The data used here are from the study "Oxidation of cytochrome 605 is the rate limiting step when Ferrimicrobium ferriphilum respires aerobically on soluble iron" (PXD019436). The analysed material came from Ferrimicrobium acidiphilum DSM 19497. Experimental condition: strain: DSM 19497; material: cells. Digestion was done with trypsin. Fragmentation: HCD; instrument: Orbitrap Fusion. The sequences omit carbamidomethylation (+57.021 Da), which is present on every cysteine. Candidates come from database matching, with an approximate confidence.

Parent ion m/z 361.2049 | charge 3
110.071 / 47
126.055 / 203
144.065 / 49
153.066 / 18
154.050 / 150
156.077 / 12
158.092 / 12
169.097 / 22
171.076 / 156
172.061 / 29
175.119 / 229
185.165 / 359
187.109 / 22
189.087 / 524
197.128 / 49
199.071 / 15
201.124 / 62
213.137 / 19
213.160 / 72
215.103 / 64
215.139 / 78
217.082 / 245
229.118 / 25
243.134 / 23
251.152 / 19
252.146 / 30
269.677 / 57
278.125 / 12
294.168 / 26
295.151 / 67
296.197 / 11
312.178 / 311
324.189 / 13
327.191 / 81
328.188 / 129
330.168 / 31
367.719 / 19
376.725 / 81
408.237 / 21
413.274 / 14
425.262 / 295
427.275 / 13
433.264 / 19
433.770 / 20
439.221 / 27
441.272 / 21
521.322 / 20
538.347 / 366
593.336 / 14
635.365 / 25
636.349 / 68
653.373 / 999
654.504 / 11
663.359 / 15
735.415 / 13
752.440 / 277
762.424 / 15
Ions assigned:
mz,ion
175.12,y1
312.18,y2
425.26,y3
213.14,y3 2+
538.35,y4
269.68,y4 2+
653.37,y5
327.19,y5 2+
752.44,y6
376.73,y6 2+
433.26,y7 2+
217.08,b2
330.17,b3
158.09,y1-NH3
294.17,y2-H2O
295.15,y2-NH3
408.24,y3-NH3
521.32,y4-NH3
635.37,y5-H2O
636.35,y5-NH3
735.42,y6-NH3
367.72,y6-H2O 2+
199.07,b2-H2O
189.09,a2
185.17,internal-LV-CO
187.11,internal-VD-CO
201.12,internal-DL-CO
213.16,internal-LV
215.10,internal-VD
215.14,internal-EL-CO
229.12,internal-DL
243.13,internal-EL
251.15,internal-IH
328.19,internal-LVD
441.27,internal-LVDL
110.07,imm. H
433.77,y7 2+ 13C
Interpretation: SELVDLIHR
Confidence: 0.99
PTMs: none
Calculated monoisotopic mass: 1080.5928 Da
Error: +0.1 ppm
Matched intensity: 85%
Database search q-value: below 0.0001
Taxon: Ferrimicrobium acidiphilum
Precursor neutral mass: 1080.593 Da